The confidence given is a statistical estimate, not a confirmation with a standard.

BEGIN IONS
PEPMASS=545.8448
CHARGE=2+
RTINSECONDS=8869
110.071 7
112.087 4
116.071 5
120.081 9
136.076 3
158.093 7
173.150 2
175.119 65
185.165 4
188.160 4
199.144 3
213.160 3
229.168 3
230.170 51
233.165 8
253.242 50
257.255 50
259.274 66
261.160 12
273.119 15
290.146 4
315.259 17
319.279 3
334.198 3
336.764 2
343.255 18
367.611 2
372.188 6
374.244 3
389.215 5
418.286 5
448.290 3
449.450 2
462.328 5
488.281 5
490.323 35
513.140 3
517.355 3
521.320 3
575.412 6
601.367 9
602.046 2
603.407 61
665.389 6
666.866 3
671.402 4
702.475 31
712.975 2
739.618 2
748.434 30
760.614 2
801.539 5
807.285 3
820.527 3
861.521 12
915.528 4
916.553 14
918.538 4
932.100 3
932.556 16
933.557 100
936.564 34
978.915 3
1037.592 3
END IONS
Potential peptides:
#1 [TMT6plex]-LFLVVDR	0.99
PTMs: a TMT 6/10/11-plex tag on the N-terminus; Formula: C49[13C]4H88N11[15N]O12; Error: +0.1 ppm; Taxon: Mytilus galloprovincialis; Precursor neutral mass: 1089.675 Da; Residues the ladder does not order: none
Fragment annotation: y1 = 175.119, y2 = 290.146, y3 = 389.215, y4 = 488.281, y5 = 601.367, y6 = 748.434, b1 = 343.255, b2 = 490.323, b3 = 603.407, b4 = 702.475, b5 = 801.539, y1-17 = 158.093, y2-17 = 273.119, y3-17 = 372.188, a1 = 315.259, a2 = 462.328, a3 = 575.412, internal LV-28 = 185.165, internal VV = 199.144, internal LV = 213.160, internal FL-28 = 233.165, internal FL = 261.160, immonium R-17 = 112.087, immonium F = 120.081, cleaved tag = 230.170

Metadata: Species: Mytilus galloprovincialis. Recorded for this sample: run type: fraction series; material: gills; mixed conditions: control, solvent control (acetone) and TDCPP 10 µg/L at 7 and 28 days; extract: high pH reversed-phase peptide fraction; fraction: fraction 7. Enzyme used for proteolysis: trypsin. Mass spectrometer: LTQ Orbitrap Elite.